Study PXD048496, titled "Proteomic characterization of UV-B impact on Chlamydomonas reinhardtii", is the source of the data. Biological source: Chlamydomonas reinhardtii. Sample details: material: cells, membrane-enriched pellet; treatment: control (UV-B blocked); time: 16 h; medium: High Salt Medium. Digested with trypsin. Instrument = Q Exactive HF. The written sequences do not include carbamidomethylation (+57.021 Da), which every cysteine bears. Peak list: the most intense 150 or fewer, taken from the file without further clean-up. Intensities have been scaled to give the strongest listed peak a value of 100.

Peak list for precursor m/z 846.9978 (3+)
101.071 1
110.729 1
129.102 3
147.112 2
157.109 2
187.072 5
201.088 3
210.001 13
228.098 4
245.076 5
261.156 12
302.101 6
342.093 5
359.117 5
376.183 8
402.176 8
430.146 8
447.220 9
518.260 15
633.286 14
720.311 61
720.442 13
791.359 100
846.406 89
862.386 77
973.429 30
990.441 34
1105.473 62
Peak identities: 147.11 -> y_1 +K, 261.16 -> y_3 +GG, 376.18 -> y_4 +D, 447.22 -> y_5 +A, 518.26 -> y_6 +A, 633.29 -> y_7 +D, 720.31 -> y_8 +S, 791.36 -> y_9 +A, 862.39 -> y_10 +A, 990.44 -> y_11 +Q, 1105.47 -> y_12 +D, 129.10 -> y_1-H2O, 973.43 -> y_11-NH3, 228.10 -> b_3-H2O, 187.07 -> int. AD, 201.09 -> int. AE, 245.08 -> int. ED, 359.12 -> int. DQD, 101.07 -> Imm-Q
Candidates: {"SSAEDEDEAADADQDQAASDAADGGK": "90%"}
Error: -1.3 ppm
Backbone bonds with an ion: 11 of 25
Protein: BP28 C-terminal domain-containing protein (CHLRE_12g548000v5, A0A2K3D6D3)
Species: Chlamydomonas reinhardtii